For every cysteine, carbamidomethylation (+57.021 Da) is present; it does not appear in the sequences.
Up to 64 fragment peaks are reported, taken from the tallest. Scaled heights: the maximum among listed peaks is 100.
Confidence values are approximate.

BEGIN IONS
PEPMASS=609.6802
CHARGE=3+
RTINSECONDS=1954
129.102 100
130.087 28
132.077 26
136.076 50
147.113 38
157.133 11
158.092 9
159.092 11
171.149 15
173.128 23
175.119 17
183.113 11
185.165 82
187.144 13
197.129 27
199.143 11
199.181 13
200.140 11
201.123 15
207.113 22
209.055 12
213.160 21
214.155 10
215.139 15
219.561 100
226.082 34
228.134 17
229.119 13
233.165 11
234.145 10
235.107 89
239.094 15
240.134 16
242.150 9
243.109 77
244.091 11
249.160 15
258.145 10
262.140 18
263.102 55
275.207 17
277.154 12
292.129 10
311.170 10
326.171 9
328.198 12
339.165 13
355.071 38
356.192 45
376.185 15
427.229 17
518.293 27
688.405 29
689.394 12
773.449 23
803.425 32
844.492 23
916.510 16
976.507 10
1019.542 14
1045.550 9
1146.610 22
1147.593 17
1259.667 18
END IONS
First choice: VINQILTEIDGINEKK, 99%
Molecular formula: C80H139N21O27
Monoisotopic mass: 1826.0149 Da
Share of listed intensity explained: 30%
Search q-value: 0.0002
Protein: Putative cell division cycle ATPase (PF07_0047, P46468)
Position in protein: 1055-1070
Measured neutral mass: 1826.019 Da
Fragment annotation:
y1-18 129.10
y1-17 130.09
y1 147.11
a2 185.17
b2 213.16
y2 275.21
int. INQ 356.19
y4 518.29
y6 688.41
y7 803.43
y8 916.51
y9 1045.55
y10 1146.61

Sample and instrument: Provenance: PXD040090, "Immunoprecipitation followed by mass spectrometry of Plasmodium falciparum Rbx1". Organism(s): Plasmodium falciparum 3D7. Interaction partners of the Plasmodium falciparum RING-box protein Rbx1 were identified by Myc-Trap immunoprecipitation from parasites episomally expressing myc-tagged PfRbx1. Wild type D10 parasites processed the same way served as the control, with three experiments each. Conditions of this sample: genotype: episomal PfRbx1-myc expression; treatment: Myc-Trap immunoprecipitation; extract: anti-Myc immunoprecipitate eluate. The protease here was trypsin. Instrument: Q Exactive HF, HCD.